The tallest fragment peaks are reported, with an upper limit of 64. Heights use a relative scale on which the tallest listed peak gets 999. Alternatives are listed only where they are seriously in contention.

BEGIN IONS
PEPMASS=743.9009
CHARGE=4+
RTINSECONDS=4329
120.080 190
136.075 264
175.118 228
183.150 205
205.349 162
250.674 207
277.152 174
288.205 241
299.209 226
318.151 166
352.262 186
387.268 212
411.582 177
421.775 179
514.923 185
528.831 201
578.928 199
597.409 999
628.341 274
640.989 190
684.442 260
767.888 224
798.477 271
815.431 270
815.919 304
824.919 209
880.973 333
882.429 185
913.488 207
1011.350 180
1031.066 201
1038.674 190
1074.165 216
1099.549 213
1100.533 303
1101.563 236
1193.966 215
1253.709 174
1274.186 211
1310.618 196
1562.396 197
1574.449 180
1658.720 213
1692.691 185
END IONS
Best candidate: STFVGHISEAAPLHSLILGEDNSPLVIR
Confidence in the match: 0.90
PTMs: none; Molecular formula: C133H214N36O41; Calculated monoisotopic mass: 2971.5767 Da; Matched intensity: 38%; Bond coverage: 9 of 27; Protein's organism: Mus musculus; Precursor neutral mass: 2971.574 Da
Interpreted peaks: immonium F at 120.080, y1 at 175.118, y2 at 288.205, y5++ at 299.209, b3-H2O at 318.151, y3 at 387.268, y5 at 597.409, y6 at 684.442, b15++ at 767.888, y7 at 798.477, b16-H2O++ at 815.431, b17++ at 880.973, b11 at 1100.533

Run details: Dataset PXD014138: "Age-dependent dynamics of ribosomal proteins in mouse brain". The sample was prepared from Mus musculus. Sample conditions: strain: CD-1 IGS. Enzymatic digestion was performed using trypsin. MS/MS acquired on Orbitrap Fusion.